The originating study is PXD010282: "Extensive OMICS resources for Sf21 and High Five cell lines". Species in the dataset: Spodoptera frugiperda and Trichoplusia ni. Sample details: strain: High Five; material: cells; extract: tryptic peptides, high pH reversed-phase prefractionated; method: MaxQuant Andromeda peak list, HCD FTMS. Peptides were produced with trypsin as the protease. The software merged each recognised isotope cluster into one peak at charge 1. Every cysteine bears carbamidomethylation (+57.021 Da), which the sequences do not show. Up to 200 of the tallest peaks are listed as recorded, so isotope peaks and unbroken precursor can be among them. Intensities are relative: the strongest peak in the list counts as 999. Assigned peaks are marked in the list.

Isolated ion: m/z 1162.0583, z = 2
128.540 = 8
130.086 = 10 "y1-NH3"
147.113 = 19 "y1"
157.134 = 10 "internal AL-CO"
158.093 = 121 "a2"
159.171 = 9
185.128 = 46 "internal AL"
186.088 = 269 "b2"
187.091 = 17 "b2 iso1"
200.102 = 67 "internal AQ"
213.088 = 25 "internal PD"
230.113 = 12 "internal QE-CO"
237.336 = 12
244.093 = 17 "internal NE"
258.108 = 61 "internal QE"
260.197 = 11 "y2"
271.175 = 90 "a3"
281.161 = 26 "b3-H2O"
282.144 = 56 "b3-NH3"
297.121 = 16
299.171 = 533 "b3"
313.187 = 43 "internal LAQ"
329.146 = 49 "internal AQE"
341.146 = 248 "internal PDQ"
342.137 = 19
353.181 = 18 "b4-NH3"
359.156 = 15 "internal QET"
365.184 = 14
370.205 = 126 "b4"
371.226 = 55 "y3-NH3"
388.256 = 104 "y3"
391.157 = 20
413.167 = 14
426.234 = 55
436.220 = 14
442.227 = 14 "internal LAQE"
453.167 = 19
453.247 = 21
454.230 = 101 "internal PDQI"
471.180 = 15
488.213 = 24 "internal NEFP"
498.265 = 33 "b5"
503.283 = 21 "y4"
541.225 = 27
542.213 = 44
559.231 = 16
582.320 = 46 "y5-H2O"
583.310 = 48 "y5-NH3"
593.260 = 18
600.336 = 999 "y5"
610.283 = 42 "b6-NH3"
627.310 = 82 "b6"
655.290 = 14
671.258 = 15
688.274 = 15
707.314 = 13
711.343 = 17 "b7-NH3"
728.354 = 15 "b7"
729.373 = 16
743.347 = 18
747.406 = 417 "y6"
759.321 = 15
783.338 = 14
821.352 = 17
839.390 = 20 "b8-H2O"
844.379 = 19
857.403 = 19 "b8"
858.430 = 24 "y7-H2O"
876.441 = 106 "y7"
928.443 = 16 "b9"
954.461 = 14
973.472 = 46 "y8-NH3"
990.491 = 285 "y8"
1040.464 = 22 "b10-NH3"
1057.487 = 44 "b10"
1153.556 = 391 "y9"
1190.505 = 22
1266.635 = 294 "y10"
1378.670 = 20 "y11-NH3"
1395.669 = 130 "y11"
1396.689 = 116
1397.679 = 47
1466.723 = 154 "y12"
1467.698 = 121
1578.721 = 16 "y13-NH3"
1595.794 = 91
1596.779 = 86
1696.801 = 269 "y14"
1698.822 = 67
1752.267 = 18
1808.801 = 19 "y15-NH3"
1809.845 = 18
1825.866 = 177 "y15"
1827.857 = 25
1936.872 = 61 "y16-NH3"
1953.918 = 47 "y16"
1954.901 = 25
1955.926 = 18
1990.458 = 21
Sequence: NALAQETEAELYNEFPDQIK
Certainty: 99%
Formula: C102H155N25O37 | Calculated mass: 2322.1016 Da | Bond coverage: 18 of 19 | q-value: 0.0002 | Precursor neutral mass: 2322.102 Da